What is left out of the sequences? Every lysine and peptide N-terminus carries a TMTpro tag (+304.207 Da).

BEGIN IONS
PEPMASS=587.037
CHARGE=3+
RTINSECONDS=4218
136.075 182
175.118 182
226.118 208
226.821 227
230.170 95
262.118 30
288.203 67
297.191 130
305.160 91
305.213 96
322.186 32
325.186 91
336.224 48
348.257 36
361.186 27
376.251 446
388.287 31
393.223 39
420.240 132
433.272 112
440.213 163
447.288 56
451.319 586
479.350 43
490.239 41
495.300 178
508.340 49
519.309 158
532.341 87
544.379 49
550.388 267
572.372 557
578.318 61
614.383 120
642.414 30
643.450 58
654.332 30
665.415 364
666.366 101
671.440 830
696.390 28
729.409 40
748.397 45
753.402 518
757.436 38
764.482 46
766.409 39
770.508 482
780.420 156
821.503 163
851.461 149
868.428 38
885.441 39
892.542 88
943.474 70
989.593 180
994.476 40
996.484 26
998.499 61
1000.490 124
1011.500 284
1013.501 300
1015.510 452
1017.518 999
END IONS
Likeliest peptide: APVVVPAGVDVK
Assignment confidence: 99%
Modifications: only the fixed ones | Calculated monoisotopic mass: 1758.0901 Da | Explained intensity: 46% | Backbone bonds with an ion: 10 of 11 | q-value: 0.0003
Interpreted peaks:
226.118 → PAG internal
305.213 → cleaved tag
325.186 → VPAG internal
348.257 → a1
376.251 → b1
440.213 → PAGVD internal
451.319 → y1
495.300 → y7++
544.379 → a3
550.388 → y2
572.372 → b3
643.450 → a4
665.415 → y3
671.440 → b4
764.482 → y4
770.508 → b5
821.503 → y5
892.542 → y6
989.593 → y7
Probably co-isolated: DVFNAFR (2+, m/z 586.82): y1 175.118, y2 322.186, y3 393.223, b2 519.309, y5 654.332, y6 753.402, b4 780.420, b5 851.461

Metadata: Protein cleavage by trypsin. These spectra were measured on Orbitrap Fusion Lumos.